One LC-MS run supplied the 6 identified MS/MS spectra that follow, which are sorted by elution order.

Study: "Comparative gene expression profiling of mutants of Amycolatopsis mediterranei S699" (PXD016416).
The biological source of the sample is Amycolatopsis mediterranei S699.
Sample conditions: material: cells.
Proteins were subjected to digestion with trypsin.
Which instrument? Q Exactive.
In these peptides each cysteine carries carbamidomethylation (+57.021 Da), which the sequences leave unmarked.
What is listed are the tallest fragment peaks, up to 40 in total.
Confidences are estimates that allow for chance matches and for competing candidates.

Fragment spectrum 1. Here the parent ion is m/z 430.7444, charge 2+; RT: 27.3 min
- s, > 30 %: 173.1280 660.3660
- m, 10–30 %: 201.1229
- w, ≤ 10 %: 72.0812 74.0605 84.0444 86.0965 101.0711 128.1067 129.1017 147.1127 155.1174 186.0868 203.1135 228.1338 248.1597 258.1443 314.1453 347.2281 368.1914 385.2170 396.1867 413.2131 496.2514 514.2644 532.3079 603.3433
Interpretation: TVGAGQVTK [99%]
Precursor mass error: -2.4 ppm
Matched peaks: 147.11 y(1), 248.16 y(2), 347.23 y(3), 532.31 y(5), 603.34 y(6), 660.37 y(7), 201.12 b(2), 258.14 b(3), 514.26 b(6), 129.10 y(1)-H2O, 368.19 b(5)-H2O, 496.25 b(6)-H2O, 74.06 a(1), 173.13 a(2), 186.09 int. GQ, 228.13 int. QV, 314.15 int. GAGQ, 72.08 Imm-V, 84.04 Imm-Q-NH3, 101.07 Imm-Q

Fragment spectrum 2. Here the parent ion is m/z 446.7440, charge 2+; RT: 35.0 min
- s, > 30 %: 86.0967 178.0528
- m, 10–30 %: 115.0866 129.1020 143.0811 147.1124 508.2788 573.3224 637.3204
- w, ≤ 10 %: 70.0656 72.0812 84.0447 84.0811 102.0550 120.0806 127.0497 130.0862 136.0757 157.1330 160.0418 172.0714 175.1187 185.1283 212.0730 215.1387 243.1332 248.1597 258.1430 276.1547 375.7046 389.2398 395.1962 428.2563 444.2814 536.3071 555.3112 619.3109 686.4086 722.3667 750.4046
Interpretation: AAIELM[Oxidation]TK [99%]
Precursor mass error: -0.1 ppm
Matched peaks: 147.11 y(1), 248.16 y(2), 395.20 y(3), 508.28 y(4), 637.32 y(5), 750.40 y(6), 375.70 y(6)(2+), 143.08 b(2), 129.10 y(1)-H2O, 130.09 y(1)-NH3, 444.28 y(4)-CH4SO, 573.32 y(5)-CH4SO, 619.31 y(5)-H2O, 686.41 y(6)-CH4SO, 115.09 a(2), 157.13 int. AI-CO, 185.13 int. AI, 215.14 int. IE-CO, 243.13 int. IE, 84.04 Imm-E-H2O, 84.08 Imm-K-NH3, 86.10 Imm-L/I, 102.06 Imm-E

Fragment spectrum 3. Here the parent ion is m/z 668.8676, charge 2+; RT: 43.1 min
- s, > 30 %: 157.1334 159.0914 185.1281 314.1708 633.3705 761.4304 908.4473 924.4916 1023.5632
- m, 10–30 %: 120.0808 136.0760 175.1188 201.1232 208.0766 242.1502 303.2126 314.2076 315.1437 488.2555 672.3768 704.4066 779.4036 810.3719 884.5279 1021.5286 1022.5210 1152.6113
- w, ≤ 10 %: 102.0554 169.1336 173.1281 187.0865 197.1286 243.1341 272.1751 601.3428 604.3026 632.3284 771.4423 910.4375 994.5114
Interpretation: ALEVYGAPVYVR [99%]
Precursor mass error: +1.5 ppm
Matched peaks: 175.12 y(1), 633.37 y(5), 704.41 y(6), 761.43 y(7), 924.49 y(8), 1023.56 y(9), 1152.61 y(10), 185.13 b(2), 314.17 b(3), 157.13 a(2), 169.13 int. PV-CO, 197.13 int. PV, 243.13 int. LE, 102.06 Imm-E, 136.08 Imm-Y
Likely interfering peptide: GAWLEFDVDKR/2 at m/z 668.34, with 303.21 y(2), 315.14 b(3), 779.40 y(6), 908.45 y(7), 1021.53 y(8)

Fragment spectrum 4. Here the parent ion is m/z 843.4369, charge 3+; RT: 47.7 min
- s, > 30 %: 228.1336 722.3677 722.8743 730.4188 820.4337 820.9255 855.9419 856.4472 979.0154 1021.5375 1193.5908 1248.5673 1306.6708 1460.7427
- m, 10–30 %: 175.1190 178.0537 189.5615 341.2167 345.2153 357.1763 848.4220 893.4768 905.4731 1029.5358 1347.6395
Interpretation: LGADNTFVAPVHIGDGAYSGAGAVIR [99%]
Precursor mass error: +2.7 ppm
Matched peaks: 175.12 y(1), 730.42 y(8), 893.48 y(9), 1021.54 y(11), 1193.59 y(13), 1306.67 y(14), 722.37 y(15)(2+), 820.43 y(17)(2+), 855.94 y(18)(2+), 905.47 y(19)(2+), 979.02 y(20)(2+), 1029.54 y(21)(2+), 357.18 b(4), 228.13 int. GAV, 341.22 int. GAVI, 722.87 y(15)(2+) 13C, 856.45 y(18)(2+) 13C

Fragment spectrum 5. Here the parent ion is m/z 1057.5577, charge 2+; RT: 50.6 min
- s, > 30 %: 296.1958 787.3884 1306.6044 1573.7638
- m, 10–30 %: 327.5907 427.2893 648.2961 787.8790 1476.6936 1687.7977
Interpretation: VTLINPGITDTDILTDEQR [90%]
Precursor mass error: +5.0 ppm
Matched peaks: 648.30 y(5), 1306.60 y(11), 1476.69 y(13), 1573.76 y(14), 787.39 y(14)(2+), 1687.80 y(15), 427.29 b(4), 296.20 b(3)-H2O

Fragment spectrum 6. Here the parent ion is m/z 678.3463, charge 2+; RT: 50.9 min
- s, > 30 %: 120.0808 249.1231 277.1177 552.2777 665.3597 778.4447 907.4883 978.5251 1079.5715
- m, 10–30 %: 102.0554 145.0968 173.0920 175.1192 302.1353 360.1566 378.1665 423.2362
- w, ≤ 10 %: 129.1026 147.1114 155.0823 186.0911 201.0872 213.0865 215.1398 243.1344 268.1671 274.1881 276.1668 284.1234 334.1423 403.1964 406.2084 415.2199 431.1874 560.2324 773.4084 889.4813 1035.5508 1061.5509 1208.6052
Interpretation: FETAELLEFTR [99%]
Precursor mass error: +0.9 ppm
Matched peaks: 175.12 y(1), 276.17 y(2), 423.24 y(3), 552.28 y(4), 665.36 y(5), 778.44 y(6), 907.49 y(7), 978.53 y(8), 1079.57 y(9), 1208.61 y(10), 277.12 b(2), 378.17 b(3), 406.21 y(3)-NH3, 889.48 y(7)-H2O, 360.16 b(3)-H2O, 431.19 b(4)-H2O, 560.23 b(5)-H2O, 249.12 a(2), 145.10 int. TA-CO, 155.08 int. TA-H2O, 173.09 int. TA, 201.09 int. AE, 215.14 int. EL-CO, 243.13 int. EL, 284.12 int. ETA-H2O, 302.14 int. ETA, 415.22 int. TAEL, 102.06 Imm-E, 120.08 Imm-F